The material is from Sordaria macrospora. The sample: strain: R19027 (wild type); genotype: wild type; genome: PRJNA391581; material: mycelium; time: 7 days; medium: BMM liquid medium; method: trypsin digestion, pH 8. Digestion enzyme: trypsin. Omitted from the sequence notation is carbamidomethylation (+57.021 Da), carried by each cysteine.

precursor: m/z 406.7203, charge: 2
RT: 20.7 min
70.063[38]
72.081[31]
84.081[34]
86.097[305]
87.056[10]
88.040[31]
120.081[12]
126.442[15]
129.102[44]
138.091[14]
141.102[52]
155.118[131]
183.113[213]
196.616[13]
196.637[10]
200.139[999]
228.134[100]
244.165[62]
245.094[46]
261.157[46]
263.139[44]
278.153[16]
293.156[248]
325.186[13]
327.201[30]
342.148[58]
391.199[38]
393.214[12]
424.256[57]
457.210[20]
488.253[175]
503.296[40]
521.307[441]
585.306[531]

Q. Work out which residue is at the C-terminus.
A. Lysine [K].

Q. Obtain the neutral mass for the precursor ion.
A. It comes to 811.426 Da, via (m/z − 1.00728) × 2.

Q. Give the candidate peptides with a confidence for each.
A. NLPPM(ox)PK
Confidence: 0.99

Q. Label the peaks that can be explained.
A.
imm. P	70.063
imm. K-NH3	84.081
imm. L/I	86.097
a1+	87.056
y1-H2O+	129.102
a2+	200.139
b2+	228.134
y2+	244.165
PM(ox) internal	245.094
y5-CH4SO++	261.157
y5++	293.156
b3+	325.186
y3-CH4SO+	327.201
PPM(ox) internal	342.148
y3+	391.199
y4-CH4SO+	424.256
y4+	488.253
y5-CH4SO+	521.307
y5+	585.306

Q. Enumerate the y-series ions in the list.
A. y2, y3, y4 and y5.

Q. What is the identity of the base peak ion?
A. m/z 200.139 is assigned as a2+, that is, the first 2 residues (NL), charge 1+, minus CO.